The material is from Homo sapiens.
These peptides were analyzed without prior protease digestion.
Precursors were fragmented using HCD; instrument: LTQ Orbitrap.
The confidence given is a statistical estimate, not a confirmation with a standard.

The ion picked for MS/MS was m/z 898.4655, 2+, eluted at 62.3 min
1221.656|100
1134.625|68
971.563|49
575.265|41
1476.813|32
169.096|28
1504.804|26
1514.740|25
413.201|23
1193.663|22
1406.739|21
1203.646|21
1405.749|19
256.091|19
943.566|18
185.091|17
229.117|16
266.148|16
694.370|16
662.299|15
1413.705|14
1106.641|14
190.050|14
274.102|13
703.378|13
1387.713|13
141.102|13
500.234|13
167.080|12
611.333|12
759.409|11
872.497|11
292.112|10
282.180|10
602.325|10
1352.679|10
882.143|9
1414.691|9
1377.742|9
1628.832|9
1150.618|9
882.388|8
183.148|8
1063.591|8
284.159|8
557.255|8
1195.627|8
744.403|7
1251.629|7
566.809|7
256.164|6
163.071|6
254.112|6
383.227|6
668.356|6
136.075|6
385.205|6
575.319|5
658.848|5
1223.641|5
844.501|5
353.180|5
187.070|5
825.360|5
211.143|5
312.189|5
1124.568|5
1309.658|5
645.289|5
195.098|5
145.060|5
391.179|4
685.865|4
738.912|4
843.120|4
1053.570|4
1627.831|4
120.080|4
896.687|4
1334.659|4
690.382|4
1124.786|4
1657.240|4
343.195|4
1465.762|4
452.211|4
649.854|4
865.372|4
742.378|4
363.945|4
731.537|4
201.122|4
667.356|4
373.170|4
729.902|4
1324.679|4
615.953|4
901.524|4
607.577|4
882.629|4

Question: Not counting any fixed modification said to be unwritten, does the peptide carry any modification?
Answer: No, none.

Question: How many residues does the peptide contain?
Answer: Residue count: 17.

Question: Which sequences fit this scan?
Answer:
1. APITGYRIVYSPSVEGS, probability 0.99

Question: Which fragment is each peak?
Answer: 163.071 is y2; 292.112 is y3; 391.179 is y4; 575.265 is y6; 662.299 is y7; 825.360 is y8; 1413.705 is y13; 1514.740 is y14; 1627.831 is y15; 169.096 is b2; 282.180 is b3; 383.227 is b4; 759.409 is b7; 872.497 is b8; 971.563 is b9; 1134.625 is b10; 1221.656 is b11; 611.333 is b11++; 1405.749 is b13; 703.378 is b13++; 1504.804 is b14; 145.060 is y2-H2O; 274.102 is y3-H2O; 373.170 is y4-H2O; 557.255 is y6-H2O; 742.378 is b7-NH3; 1203.646 is b11-H2O; 602.325 is b11-H2O++; 694.370 is b13-H2O++; 744.403 is b14-NH3++; 141.102 is a2; 844.501 is a8; 943.566 is a9; 1106.641 is a10; 1193.663 is a11; 1377.742 is a13; 1476.813 is a14; 167.080 is SP-H2O internal; 183.148 is PI-CO internal; 185.091 is SP internal; 187.070 is EG internal; 201.122 is VE-CO internal; 211.143 is PI internal; 229.117 is VE internal; 266.148 is PSV-H2O internal; 284.159 is PSV internal; 312.189 is PIT internal; 413.201 is PSVE internal; 136.075 is imm Y; 1406.739 is b13 isotope; 1414.691 is y13 isotope